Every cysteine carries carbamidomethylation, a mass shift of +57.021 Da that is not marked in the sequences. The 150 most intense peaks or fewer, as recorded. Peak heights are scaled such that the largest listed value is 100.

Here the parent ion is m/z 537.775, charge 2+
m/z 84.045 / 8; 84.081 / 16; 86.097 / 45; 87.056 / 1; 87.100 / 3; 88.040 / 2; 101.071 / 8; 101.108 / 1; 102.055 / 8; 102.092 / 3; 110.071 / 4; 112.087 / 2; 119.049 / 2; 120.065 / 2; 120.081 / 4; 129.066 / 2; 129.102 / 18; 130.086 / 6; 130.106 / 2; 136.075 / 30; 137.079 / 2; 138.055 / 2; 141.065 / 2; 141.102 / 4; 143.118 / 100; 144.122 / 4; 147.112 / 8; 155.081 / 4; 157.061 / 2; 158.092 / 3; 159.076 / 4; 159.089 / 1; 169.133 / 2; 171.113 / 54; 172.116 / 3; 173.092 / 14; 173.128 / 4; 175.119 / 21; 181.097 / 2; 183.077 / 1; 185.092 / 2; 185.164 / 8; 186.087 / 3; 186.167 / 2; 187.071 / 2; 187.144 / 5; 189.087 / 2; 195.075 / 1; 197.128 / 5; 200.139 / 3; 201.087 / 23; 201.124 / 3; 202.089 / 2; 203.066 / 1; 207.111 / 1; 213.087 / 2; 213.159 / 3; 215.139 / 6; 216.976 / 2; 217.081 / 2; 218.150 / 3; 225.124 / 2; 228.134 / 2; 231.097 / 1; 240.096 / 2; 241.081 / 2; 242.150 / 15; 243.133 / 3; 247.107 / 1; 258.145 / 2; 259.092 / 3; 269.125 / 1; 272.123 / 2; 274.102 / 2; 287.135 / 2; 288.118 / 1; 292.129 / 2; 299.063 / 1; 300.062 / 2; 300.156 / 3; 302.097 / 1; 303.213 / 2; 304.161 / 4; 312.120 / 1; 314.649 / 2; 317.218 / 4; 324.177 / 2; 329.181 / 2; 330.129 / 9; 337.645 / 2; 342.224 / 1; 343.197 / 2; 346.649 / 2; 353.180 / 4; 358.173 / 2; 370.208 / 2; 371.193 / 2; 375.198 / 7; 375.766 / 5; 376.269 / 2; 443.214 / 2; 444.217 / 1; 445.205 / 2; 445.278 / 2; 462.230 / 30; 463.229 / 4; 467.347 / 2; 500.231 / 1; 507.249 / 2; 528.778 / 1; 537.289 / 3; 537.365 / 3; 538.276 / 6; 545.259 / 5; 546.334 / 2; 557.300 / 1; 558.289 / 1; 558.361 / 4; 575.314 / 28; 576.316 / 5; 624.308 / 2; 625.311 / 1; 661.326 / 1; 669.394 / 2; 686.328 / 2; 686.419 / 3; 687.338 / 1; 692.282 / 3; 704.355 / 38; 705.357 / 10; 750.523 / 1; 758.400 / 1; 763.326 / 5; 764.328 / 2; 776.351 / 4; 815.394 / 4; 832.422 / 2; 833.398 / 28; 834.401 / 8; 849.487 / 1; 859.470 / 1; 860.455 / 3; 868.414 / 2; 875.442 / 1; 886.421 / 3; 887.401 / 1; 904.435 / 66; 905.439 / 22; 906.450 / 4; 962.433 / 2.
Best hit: AVAEELSAER - 0.99
Modified residues: none
Formula: C44H75N13O18
Monoisotopic mass: 1073.5353 Da
Explained intensity: 69%
Bonds covered: 8 of 9
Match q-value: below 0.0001
Source protein: Betaine--homocysteine S-methyltransferase 1 (bhmt, Q32LQ4)
Observed mass: 1073.535 Da
Order not shown by the fragments: A1-V2
Assignments: y(1) +R = 175.119, y(2) +E = 304.161, y(3) +A = 375.198, y(4) +S = 462.230, y(5) +L = 575.314, y(6) +E = 704.355, y(7) +E = 833.398, y(8) +A = 904.435, b(2) +AV = 171.113, b(3) +A = 242.150, b(4) +E = 371.193, b(5) +E = 500.231, y(1)-NH3 = 158.092, y(2)-NH3 = 287.135, y(3)-NH3 = 358.173, y(4)-H2O = 444.217, y(4)-NH3 = 445.205, y(5)-H2O = 557.300, y(5)-NH3 = 558.289, y(7)-H2O = 815.394, y(8)-H2O = 886.421, y(8)-NH3 = 887.401, b(4)-H2O = 353.180, a(2) = 143.118, a(4) = 343.197, internal-SA-H2O = 141.065, internal-SA = 159.076, internal-AE-CO = 173.092, internal-LS-CO = 173.128, internal-AE-H2O = 183.077, internal-AE = 201.087, internal-LS = 201.124, internal-EL-CO = 215.139, internal-EL-H2O = 225.124, internal-EE-CO = 231.097, internal-EE-H2O = 241.081, internal-EL = 243.133, internal-EE = 259.092, internal-SAE = 288.118, internal-VAE = 300.156, internal-AEE-H2O = 312.120, internal-AEE = 330.129, internal-AEEL = 443.214, imm(E-H2O) = 84.045, imm(L/I) = 86.097, imm(E) = 102.055, imm(R-NH3) = 112.087, imm(L/I) 13C = 87.100, a(2) 13C = 144.122, b(2) 13C = 172.116, internal-AE 13C = 202.089, y(4) 13C = 463.229, y(5) 13C = 576.316, y(6) 13C = 705.357, y(7) 13C = 834.401, y(8) 13C = 905.439, y(8) 13C2 = 906.450

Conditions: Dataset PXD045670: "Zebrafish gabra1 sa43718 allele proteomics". Organism of origin: Danio rerio. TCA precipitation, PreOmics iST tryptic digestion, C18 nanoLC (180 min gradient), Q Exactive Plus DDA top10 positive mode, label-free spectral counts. The sample: material: whole brain homogenate. Proteins were cut into peptides with trypsin.